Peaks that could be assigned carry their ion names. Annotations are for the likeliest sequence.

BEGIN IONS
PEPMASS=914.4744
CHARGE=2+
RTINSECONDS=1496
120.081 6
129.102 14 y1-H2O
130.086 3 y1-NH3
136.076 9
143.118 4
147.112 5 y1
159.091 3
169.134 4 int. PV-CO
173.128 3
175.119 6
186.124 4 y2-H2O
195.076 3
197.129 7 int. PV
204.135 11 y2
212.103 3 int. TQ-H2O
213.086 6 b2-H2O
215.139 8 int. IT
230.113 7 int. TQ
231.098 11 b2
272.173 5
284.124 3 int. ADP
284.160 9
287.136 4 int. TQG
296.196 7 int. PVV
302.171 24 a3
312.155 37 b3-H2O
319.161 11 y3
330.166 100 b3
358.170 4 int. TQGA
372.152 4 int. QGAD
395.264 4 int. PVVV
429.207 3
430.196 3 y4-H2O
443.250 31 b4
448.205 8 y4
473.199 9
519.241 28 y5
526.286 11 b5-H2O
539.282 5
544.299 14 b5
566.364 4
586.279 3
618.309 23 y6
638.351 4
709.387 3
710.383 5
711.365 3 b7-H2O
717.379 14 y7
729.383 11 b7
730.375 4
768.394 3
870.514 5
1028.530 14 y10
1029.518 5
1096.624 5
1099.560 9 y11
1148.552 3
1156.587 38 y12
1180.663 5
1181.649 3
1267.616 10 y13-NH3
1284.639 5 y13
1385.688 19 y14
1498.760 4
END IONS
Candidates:
1. (+27.99)-TTVITQGADPVVVAEDGK: 0.85
Modifications: formylation on the N-terminus
Calculated mass: 1826.9262 Da
Mass error: +4.4 ppm
Matched intensity: 81%
Bonds covered: 14 of 17
Observed mass: 1826.934 Da
Order taken from the database: T1-T2, D9-V11

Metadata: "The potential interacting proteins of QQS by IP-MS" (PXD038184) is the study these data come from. The material is from Arabidopsis thaliana. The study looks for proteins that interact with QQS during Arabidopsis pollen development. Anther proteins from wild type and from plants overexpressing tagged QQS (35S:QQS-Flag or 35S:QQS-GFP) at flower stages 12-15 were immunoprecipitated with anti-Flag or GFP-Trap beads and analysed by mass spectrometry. Sample details: material: anthers; time: flower stage 12-15; extract: immunoprecipitate. The peptides come from proteins digested with trypsin. MS2 spectra: HCD, acquired on LTQ.